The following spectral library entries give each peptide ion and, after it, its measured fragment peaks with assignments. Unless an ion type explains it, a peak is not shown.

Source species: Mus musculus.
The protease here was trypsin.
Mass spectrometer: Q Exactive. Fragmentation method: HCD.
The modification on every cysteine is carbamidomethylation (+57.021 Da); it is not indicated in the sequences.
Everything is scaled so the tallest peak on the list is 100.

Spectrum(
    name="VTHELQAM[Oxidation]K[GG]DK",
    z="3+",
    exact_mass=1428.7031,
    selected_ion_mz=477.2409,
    masses=[101.071, 110.071, 129.102, 130.086, 147.113, 173.129, 201.123, 239.114, 262.138, 354.686, 467.224, 504.279, 580.304, 615.312, 651.311, 708.362, 722.352],
    heights=[30, 47, 63, 19, 37, 100, 25, 46, 27, 9, 27, 53, 23, 24, 21, 20, 34],
    label=["immonium Q", "immonium H", "y1-H2O", "y1-NH3", "y1", "a2", "b2", "internal TH", "y2", "b6 2+", "b4", "y3", "b5", "y9 2+", "y4", "b6", "y5"]
)
Est. probability: 99%

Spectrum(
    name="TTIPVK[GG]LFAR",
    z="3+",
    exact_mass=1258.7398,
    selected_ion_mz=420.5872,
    masses=[120.081, 169.133, 175.107, 175.119, 185.092, 197.129, 203.103, 211.144, 229.130, 246.156, 298.176, 356.229, 374.725, 393.224, 424.260, 439.265, 472.787, 506.308, 529.332, 552.348, 748.445, 847.513, 944.568],
    heights=[10, 34, 28, 17, 29, 18, 36, 5, 6, 20, 22, 4, 8, 50, 6, 12, 100, 56, 9, 9, 41, 20, 14],
    label=["immonium F", "internal PV-CO", "a2", "y1", "b2-H2O", "internal PV", "b2", "internal IP", "y2-NH3", "y2", "b3-H2O", "internal K[GG]L", "y5 2+", "y3", "y6 2+", "internal PVK[GG]", "y7 2+", "y4", "y8 2+", "internal IPVK[GG]", "y5", "y6", "y7"]
)
Est. probability: 99%

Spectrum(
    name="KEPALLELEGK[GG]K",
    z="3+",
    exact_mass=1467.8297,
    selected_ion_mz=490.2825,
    masses=[102.055, 129.102, 147.113, 169.097, 215.138, 240.134, 243.133, 258.144, 282.180, 300.166, 344.703, 389.250, 395.266, 426.232, 429.208, 446.272, 522.294, 524.305, 539.318, 557.305, 575.314, 652.403, 688.398, 781.444, 799.428, 817.441],
    heights=[62, 51, 21, 19, 19, 19, 26, 21, 32, 13, 11, 21, 11, 18, 12, 70, 10, 11, 100, 25, 64, 42, 52, 49, 18, 36],
    label=["immonium E", "y1-H2O", "y1", "b3-H2O 2+", "internal LE-CO", "b2-H2O", "internal LE", "b2", "internal PAL", "internal GK[GG]", "y5 2+", "y2", "internal PALL", "b4", "internal EGK[GG]", "y3", "b5-NH3", "internal PALLE", "b5", "y4-H2O", "y4", "b6", "y5", "b7", "y6-H2O", "y6"]
)
Est. probability: 99%

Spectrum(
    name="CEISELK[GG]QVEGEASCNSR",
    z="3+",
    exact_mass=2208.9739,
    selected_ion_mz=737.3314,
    masses=[175.119, 201.123, 262.085, 262.150, 272.069, 290.080, 330.165, 356.229, 371.203, 375.169, 376.196, 403.164, 470.271, 490.197, 536.222, 572.301, 601.223, 619.237, 623.257, 694.293, 714.307, 732.318, 739.832, 796.371, 823.330, 880.356, 904.418, 960.963, 991.385, 1009.396, 1108.466, 1218.526, 1219.500, 1236.525],
    heights=[5, 5, 40, 6, 3, 87, 6, 5, 8, 7, 5, 37, 7, 5, 17, 8, 11, 13, 37, 41, 6, 13, 11, 4, 14, 100, 12, 6, 10, 80, 38, 5, 7, 23],
    label=["y1", "internal IS", "a2", "y2", "b2-H2O", "b2", "internal EIS", "internal LK[GG]", "internal K[GG]Q", "a3", "y3", "b3", "internal K[GG]QV", "b4", "y4", "internal SELK[GG]", "b5-H2O", "b5", "y5", "y6", "b6-H2O", "b6", "y12 2+", "y13 2+", "y7", "y8", "y15 2+", "y16 2+", "y9-H2O", "y9", "y10", "y11-H2O", "y11-NH3", "y11"]
)
Est. probability: 99%

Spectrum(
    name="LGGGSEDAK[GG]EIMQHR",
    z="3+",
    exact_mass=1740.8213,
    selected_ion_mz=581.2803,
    masses=[143.118, 171.113, 175.119, 228.133, 312.176, 440.236, 563.788, 571.274, 621.308, 684.354, 729.343, 757.849, 786.364, 805.865, 806.376, 813.400, 814.874, 1055.540, 1126.585, 1241.606],
    heights=[35, 26, 29, 7, 28, 22, 9, 40, 9, 29, 7, 38, 23, 5, 9, 52, 100, 19, 6, 7],
    label=["a2", "b2", "y1", "b3", "y2", "y3", "y8 2+", "y4", "y9 2+", "y5", "y11 2+", "y12 2+", "y13 2+", "y14-H2O 2+", "y14-NH3 2+", "y6", "y14 2+", "y7", "y8", "y9"]
)
Est. probability: 99%